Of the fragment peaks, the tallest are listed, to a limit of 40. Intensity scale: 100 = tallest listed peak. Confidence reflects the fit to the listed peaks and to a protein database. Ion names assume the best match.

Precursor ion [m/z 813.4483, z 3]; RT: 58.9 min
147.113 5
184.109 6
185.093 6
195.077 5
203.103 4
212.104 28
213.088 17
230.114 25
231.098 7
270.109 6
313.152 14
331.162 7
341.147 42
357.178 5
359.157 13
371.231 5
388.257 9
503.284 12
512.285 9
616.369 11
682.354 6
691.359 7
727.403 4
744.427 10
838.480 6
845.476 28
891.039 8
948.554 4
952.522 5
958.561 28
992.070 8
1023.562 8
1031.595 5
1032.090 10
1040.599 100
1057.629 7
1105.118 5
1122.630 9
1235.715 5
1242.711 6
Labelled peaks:
- 147.113: y1
- 185.093: int. PS
- 203.103: int. TE-28
- 212.104: b3-18
- 213.088: int. TE-18
- 230.114: b3
- 231.098: int. TE
- 331.162: a4
- 341.147: b4-18
- 357.178: int. QID
- 359.157: b4
- 371.231: y3-17
- 388.257: y3
- 503.284: y4
- 616.369: y5
- 682.354: b14-18^2
- 691.359: b14^2
- 727.403: y6-17
- 744.427: y6
- 845.476: y7
- 891.039: y16^2
- 948.554: y17^2
- 958.561: y8
- 992.070: y18^2
- 1031.595: y19-18^2
- 1032.090: y19-17^2
- 1040.599: y19^2
- 1057.629: y9
- 1105.118: y20^2
- 1242.711: y11
Best candidate: AGTEPSDAIRVVNAVLTQIDQIK
ID confidence: near certain, 99%
Alternative assignments: nothing close
Modified residues: none
Formula: C105H180N30O36
Error: +2.2 ppm
Share of listed intensity explained: 86%
Bonds covered: 14 of 22
Protein: Pachytene checkpoint protein 2 homolog (TRIP13, Q15645)
Position in protein: 266-288
Organism: Homo sapiens
Observed mass: 2437.323 Da
Stretches of unproven order: A1-T3, A8-V12, N13-A14, Q21-I22

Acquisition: The sample was sourced from Homo sapiens. The digest was prepared with trypsin. Fragmentation: HCD.